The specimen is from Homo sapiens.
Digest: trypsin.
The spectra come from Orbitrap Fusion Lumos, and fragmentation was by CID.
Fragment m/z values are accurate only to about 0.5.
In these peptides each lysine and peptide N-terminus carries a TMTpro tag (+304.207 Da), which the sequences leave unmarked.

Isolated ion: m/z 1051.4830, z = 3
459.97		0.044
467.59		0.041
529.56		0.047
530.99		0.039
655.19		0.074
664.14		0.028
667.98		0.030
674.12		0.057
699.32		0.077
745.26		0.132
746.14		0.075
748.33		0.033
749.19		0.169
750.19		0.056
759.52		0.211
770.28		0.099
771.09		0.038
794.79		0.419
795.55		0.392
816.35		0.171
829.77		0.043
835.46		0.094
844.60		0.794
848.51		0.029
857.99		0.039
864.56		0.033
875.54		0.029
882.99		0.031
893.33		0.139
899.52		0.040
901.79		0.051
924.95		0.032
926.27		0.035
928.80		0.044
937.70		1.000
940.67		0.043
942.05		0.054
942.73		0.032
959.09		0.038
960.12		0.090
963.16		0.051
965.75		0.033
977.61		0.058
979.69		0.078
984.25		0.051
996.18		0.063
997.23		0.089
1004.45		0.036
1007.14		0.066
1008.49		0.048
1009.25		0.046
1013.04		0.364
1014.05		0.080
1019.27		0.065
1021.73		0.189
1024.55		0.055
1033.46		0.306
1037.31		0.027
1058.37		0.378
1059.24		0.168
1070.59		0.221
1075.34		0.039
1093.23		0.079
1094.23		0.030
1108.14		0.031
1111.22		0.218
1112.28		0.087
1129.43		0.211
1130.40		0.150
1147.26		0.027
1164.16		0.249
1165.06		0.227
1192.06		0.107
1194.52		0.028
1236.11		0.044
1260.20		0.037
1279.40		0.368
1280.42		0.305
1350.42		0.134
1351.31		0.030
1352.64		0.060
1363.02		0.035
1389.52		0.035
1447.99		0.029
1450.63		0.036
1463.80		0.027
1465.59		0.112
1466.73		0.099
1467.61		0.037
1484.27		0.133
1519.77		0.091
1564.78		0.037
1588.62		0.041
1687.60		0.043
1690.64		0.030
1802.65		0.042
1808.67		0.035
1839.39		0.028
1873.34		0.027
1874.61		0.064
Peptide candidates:
1. GEEEPLVASEDGAVDAPAPDEPEGGDGAAP, probability 0.90
Matched intensity: 47% | Backbone bonds with an ion: 11 of 29 | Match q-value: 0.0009 | Protein: Leukosialin (SPN, P16150) | Position in protein: 371-400 | Species: Homo sapiens | Precursor neutral mass: 3151.427 Da
Fragment annotation:
770.28 → y9
1111.22 → y12
1279.40 → y14
1350.42 → y15
1465.59 → y16
749.19 → b4
1058.37 → b7
1129.43 → b8
759.52 → b12 2+
1588.62 → b13
794.79 → b13 2+
1687.60 → b14
1802.65 → b15
901.79 → b15 2+
937.70 → b16 2+
1021.73 → b18 2+
1192.06 → b21 2+
1447.99 → b27 2+
655.19 → y8-H2O
997.23 → y11-NH3
893.33 → b15-H2O 2+ or b15-NH3 2+
750.19 → b4 isotope
771.09 → y9 isotope
1059.24 → b7 isotope
1112.28 → y12 isotope
1130.40 → b8 isotope
1280.42 → y14 isotope
1351.31 → y15 isotope
1466.73 → y16 isotope